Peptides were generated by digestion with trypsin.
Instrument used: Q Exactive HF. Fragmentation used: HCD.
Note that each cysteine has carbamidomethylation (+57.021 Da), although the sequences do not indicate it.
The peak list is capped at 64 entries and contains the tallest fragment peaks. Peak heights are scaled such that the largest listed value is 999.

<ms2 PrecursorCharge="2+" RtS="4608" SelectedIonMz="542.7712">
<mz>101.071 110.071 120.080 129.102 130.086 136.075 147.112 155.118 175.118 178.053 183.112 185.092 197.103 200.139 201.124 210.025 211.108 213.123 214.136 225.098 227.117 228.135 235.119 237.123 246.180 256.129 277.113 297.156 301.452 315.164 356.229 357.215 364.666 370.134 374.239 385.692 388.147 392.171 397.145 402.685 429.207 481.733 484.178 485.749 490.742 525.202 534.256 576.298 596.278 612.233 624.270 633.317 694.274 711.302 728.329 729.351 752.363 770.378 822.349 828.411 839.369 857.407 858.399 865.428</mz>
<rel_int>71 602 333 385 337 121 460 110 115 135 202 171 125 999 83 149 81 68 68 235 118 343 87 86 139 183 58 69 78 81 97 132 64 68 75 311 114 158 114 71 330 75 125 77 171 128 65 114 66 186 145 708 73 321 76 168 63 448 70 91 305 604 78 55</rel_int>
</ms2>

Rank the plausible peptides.
NLSHGSDQVK, confident

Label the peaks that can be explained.
200.139 (a2), 633.317 (y6), 857.407 (y8), 110.071 (immonium H), 147.112 (y1), 770.378 (y7), 129.102 (y1-H2O), 228.135 (b2), 130.086 (y1-NH3), 429.207 (y8++), 711.302 (b7), 385.692 (y7++), 839.369 (b8), 225.098 (int SH), 183.112 (int LS-H2O), 246.180 (y2), 357.215 (y3-NH3), 197.103 (int SH-CO), 576.298 (y5), 397.145 (int HGSD), 388.147 (int GSDQ), 356.229 (y3-H2O), 201.124 (int LS), 211.108 (b2-NH3), 315.164 (b3), 485.749 (y9++), 374.239 (y3), 694.274 (b7-NH3), 101.071 (immonium Q), 297.156 (b3-H2O), 596.278 (b6), 534.256 (parent-NH3++), 752.363 (y7-H2O)

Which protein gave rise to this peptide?
Hemoglobin subunit alpha (HBA, P01965), residues 47 to 56; the same sequence is also encoded elsewhere (other genes: 4).

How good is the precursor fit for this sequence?
theoretical_mz=542.7727; error=-2.8 ppm.